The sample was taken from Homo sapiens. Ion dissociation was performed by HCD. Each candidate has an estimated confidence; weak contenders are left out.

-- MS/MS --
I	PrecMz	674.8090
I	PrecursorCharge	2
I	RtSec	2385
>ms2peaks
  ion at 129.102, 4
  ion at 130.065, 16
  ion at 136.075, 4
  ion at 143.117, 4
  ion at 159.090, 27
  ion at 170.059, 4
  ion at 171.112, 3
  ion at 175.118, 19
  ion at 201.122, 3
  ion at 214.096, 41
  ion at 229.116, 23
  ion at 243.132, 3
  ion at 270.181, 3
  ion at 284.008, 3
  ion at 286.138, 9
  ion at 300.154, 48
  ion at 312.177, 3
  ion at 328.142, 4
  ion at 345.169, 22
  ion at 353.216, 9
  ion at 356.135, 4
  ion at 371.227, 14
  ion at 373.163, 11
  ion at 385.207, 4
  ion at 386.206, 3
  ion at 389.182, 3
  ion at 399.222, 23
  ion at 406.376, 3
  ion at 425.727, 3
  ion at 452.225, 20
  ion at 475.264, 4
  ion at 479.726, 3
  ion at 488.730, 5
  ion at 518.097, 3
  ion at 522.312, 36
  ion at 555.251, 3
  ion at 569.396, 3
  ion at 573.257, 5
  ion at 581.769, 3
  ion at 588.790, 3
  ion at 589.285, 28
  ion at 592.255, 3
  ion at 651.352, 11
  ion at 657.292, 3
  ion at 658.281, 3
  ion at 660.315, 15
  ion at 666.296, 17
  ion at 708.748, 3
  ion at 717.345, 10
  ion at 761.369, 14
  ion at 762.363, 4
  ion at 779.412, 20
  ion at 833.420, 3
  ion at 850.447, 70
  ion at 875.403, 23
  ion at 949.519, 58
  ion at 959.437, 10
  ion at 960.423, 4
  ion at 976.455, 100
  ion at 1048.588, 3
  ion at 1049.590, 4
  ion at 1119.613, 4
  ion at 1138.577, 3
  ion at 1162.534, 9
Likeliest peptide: WWTNTAHYNR 0.99
Elemental formula: C62H81N19O16 | Theoretical neutral mass: 1347.6109 Da | Matched intensity: 40% | Cleavages seen: 8 of 9 | Taxon: Homo sapiens | Measured neutral mass: 1347.603 Da | Residues the ladder does not order: Y8-N9
Explained peaks:
y8	976.455
y4	589.285
imm(W)	159.090
y7	875.403
a2	345.169
y3	452.225
y1	175.118
parent-NH3++	666.296
y5	660.315
y6	761.369
b2	373.163
y8-NH3	959.437
y9	1162.534
y9-NH3++	573.257
y8++	488.730
imm(Y)	136.075
y8-H2O++	479.726
y9++	581.769